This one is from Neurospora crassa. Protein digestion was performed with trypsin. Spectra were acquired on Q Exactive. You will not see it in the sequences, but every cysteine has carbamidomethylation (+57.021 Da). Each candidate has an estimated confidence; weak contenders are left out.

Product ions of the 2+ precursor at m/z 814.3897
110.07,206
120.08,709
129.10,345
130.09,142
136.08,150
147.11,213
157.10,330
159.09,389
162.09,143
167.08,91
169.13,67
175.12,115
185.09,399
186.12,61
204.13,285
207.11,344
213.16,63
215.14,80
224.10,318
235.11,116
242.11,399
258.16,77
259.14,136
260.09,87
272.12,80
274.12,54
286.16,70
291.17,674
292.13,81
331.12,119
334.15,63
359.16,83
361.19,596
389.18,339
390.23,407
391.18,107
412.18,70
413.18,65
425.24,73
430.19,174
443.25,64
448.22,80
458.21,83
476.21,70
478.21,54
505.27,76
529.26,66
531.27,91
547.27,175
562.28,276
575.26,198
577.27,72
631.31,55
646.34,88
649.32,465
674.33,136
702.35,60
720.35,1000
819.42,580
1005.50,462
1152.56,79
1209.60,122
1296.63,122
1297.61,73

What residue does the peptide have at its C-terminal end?
Lysine, symbol K.

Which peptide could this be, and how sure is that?
FSPSGFWVASGDVSGK
Confidence in the match: 99%

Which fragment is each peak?
* 120.08 = F immonium
* 129.10 = y1-H2O
* 130.09 = y1-NH3
* 147.11 = y1
* 157.10 = SP-CO internal
* 159.09 = W immonium
* 167.08 = SP-H2O internal
* 185.09 = SP internal
* 186.12 = y2-H2O
* 204.13 = y2
* 207.11 = a2
* 224.10 = PSG-H2O internal
* 235.11 = b2
* 242.11 = PSG internal
* 258.16 = WV-CO internal
* 260.09 = SGD internal
* 272.12 = SPS internal
* 286.16 = WV internal
* 291.17 = y3
* 331.12 = ASGD internal
* 334.15 = FW internal
* 359.16 = SGDV internal
* 389.18 = PSGF internal
* 390.23 = y4
* 391.18 = GFW internal
* 448.22 = a5
* 458.21 = b5-H2O
* 476.21 = b5
* 478.21 = SGFW internal
* 562.28 = y6
* 575.26 = PSGFW internal
* 631.31 = y7-H2O
* 649.32 = y7
* 674.33 = PSGFWV internal
* 702.35 = y8-H2O
* 720.35 = y8
* 819.42 = y9
* 1005.50 = y10
* 1152.56 = y11
* 1296.63 = y13

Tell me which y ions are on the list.
y1, y2, y3, y4, y6, y7, y8, y9, y10, y11 and y13.

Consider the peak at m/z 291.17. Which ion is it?
The peak at m/z 291.17 belongs to y3, i.e. the last 3 residues (SGK), charge 1+.

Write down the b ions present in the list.
b2 and b5.